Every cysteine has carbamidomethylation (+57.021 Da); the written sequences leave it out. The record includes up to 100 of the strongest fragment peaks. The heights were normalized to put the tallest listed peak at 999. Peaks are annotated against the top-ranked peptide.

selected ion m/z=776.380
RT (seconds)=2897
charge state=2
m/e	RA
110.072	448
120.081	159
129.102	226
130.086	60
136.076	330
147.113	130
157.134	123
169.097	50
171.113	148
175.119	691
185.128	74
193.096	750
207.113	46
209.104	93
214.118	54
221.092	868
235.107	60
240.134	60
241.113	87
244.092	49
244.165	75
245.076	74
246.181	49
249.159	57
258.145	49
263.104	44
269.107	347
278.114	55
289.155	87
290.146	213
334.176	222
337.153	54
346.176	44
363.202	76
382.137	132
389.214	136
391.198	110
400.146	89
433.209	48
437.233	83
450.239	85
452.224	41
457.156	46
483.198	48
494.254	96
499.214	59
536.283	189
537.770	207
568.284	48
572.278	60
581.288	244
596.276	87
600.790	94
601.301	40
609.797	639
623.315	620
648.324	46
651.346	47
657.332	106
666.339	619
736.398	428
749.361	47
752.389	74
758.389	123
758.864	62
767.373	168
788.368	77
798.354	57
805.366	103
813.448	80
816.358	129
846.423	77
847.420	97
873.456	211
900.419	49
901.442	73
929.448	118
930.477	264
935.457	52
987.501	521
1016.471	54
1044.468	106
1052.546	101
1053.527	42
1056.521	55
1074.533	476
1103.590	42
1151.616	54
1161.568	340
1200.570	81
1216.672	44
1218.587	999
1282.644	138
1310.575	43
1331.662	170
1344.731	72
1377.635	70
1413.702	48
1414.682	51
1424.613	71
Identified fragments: 175.119 is y1; 290.146 is y2; 389.214 is y3; 536.283 is y4; 623.315 is y5; 736.398 is y6; 873.456 is y7; 437.233 is y7²⁺; 930.477 is y8; 987.501 is y9; 494.254 is y9²⁺; 1074.533 is y10; 537.770 is y10²⁺; 1161.568 is y11; 581.288 is y11²⁺; 1218.587 is y12; 609.797 is y12²⁺; 1331.662 is y13; 666.339 is y13²⁺; 221.092 is b2; 334.176 is b3; 391.198 is b4; 816.358 is b9; 929.448 is b10; 1016.471 is b11; 1377.635 is b14; 1056.521 is y10-H2O; 572.278 is y11-H2O²⁺; 1200.570 is y12-H2O; 600.790 is y12-H2O²⁺; 657.332 is y13-H2O²⁺; 798.354 is b9-H2O; 193.096 is a2; 363.202 is a4; 788.368 is a9; 767.373 is parent-H2O²⁺; 171.113 is internal LG; 207.113 is internal SF-CO; 235.107 is internal SF; 240.134 is internal LGS-H2O; 258.145 is internal LGS; 110.072 is H immonium; 120.081 is F immonium; 136.076 is Y immonium
Top hit: GYLGSSGGHLSFVDR, probability 0.99
Modifications: none
Elemental formula: C68H102N20O22
Explained intensity: 73%
Backbone bonds with an ion: 13 of 14
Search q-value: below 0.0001
Taxon: Myxococcus xanthus
Measured neutral mass: 1550.745 Da
Probably co-isolated: HMMVSNVTGSFNVK (2+), giving 147.113 is y1; 246.181 is y2; 269.107 is b2; 400.146 is b3; 499.214 is b4; 651.346 is y6; 752.389 is y7; 1282.644 is y12

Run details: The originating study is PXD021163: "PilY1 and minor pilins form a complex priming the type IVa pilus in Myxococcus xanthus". The sample was taken from Myxococcus xanthus DK 1622. The sample: strain: DK1622 derivative. Protease for the digest: trypsin. The peptides were measured on Q Exactive.